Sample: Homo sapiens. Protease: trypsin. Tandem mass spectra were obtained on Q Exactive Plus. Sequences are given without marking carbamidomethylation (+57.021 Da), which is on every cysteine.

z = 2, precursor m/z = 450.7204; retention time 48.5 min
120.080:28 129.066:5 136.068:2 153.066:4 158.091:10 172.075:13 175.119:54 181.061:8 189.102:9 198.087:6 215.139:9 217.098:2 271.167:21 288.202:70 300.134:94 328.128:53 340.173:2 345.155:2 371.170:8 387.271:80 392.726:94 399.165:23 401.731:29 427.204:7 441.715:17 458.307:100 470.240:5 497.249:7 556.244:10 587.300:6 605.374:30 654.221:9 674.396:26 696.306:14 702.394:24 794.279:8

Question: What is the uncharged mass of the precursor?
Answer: 899.426 Da, the result of (m/z minus 1.00728) times 2.

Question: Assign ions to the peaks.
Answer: 175.119 is y1+ +R, 288.202 is y2+ +L, 387.271 is y3+ +V, 458.307 is y4+ +A, 605.374 is y5+ +F, 158.091 is y1-NH3+, 674.396 is y6-H3PO4+, 198.087 is b2-H3PO4+, 345.155 is b3-H3PO4+, 401.731 is precursor-H3PO4++, 441.715 is precursor-H2O++, 120.080 is imm. F

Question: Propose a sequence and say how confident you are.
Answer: QS(ph)FAVLR
Confidence: confident, 99%

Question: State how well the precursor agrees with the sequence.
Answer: The error is -0.4 ppm, given a calculated m/z of 450.7206.